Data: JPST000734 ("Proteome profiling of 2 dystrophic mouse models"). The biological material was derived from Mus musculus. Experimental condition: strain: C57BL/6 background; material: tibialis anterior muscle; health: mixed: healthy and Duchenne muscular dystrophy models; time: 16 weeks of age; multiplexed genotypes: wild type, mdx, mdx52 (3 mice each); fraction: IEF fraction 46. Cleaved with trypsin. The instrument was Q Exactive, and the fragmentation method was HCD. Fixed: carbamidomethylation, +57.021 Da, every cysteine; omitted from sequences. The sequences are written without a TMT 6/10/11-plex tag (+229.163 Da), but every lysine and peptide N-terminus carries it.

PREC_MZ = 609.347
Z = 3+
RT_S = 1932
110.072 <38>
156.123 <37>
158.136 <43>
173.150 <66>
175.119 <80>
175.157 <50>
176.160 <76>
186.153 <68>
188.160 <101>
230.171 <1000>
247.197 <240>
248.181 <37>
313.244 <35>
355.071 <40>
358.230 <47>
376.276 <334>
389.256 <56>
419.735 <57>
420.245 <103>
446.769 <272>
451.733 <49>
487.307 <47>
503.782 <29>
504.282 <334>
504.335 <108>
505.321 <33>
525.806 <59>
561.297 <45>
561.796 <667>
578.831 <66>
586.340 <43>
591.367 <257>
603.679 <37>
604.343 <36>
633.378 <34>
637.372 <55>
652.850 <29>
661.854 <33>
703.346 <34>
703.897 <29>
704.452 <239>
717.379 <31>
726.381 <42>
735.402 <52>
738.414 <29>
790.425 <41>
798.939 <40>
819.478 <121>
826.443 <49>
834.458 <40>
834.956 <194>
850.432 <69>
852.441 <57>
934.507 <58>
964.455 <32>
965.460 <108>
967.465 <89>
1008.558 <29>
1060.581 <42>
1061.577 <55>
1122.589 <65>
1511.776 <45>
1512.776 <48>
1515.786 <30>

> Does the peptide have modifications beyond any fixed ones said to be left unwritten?
The answer is yes: oxidation to kynurenine on W1.

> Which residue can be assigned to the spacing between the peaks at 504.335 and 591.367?
Gap of 87.032 observed, consistent with residue mass 87.032 for serine (S).

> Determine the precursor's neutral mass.
A neutral mass of 1825.019 Da follows from (m/z − 1.00728) × 3.

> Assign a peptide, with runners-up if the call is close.
1) W[Trp->Kynurenin]KDDDISQK (90%)

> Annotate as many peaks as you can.
230.171 [whole tag] | 376.276 [y1+] | 389.256 [b2++] | 420.245 [b1+] | 446.769 [b3++] | 487.307 [y2-NH3+] | 504.282 [b4++] | 504.335 [y2+] | 561.796 [b5++] | 591.367 [y3+] | 652.850 [b7-H2O++] | 661.854 [b7++] | 703.346 [internal-KDDD] | 703.897 [y8++] | 704.452 [y4+] | 819.478 [y5+] | 934.507 [y6+] | 1122.589 [b5+]

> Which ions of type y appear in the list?
y1, y2, y3, y4, y5, y6 and y8.

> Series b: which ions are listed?
b1, b2, b3, b4, b5 and b7.

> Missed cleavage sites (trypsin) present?
The sequence shows 1: after K2.